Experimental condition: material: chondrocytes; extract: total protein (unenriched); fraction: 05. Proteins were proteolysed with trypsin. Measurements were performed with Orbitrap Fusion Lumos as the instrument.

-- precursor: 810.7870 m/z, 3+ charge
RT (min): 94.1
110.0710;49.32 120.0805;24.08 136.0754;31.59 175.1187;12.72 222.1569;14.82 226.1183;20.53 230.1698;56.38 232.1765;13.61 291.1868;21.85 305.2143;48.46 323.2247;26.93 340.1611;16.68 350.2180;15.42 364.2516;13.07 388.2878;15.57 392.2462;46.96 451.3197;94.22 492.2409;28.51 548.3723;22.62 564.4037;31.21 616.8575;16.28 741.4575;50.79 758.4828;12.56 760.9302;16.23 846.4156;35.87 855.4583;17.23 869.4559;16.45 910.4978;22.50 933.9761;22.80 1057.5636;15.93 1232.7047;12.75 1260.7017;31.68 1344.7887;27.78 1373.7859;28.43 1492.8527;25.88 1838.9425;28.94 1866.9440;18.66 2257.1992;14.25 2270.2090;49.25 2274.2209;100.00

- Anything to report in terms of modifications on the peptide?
  Yes. To be listed: a TMTpro tag on the N-terminus, carbamidomethylation on C12 and a TMTpro tag on K15.

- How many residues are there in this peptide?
  15 amino acid residues.

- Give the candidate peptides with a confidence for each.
  [TMTpro]-SPLRPQNYLFGC[Carbamidomethyl]ELK[TMTpro], 99%

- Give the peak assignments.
  451.3197  y1
741.4575  b4-NH3
305.2143  tag ion
392.2462  b1
1260.7017  b8
136.0754  immonium Y
564.4037  y2
1838.9425  a13
1373.7859  b9
120.0805  immonium F
933.9761  b13 2+
910.4978  y5
226.1183  int. PQ
1866.9440  b13
340.1611  int. PQN
869.4559  b12 2+
760.9302  b10 2+
1057.5636  y6
364.2516  a1
1232.7047  a8
758.4828  b4

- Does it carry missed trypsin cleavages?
  Zero missed sites.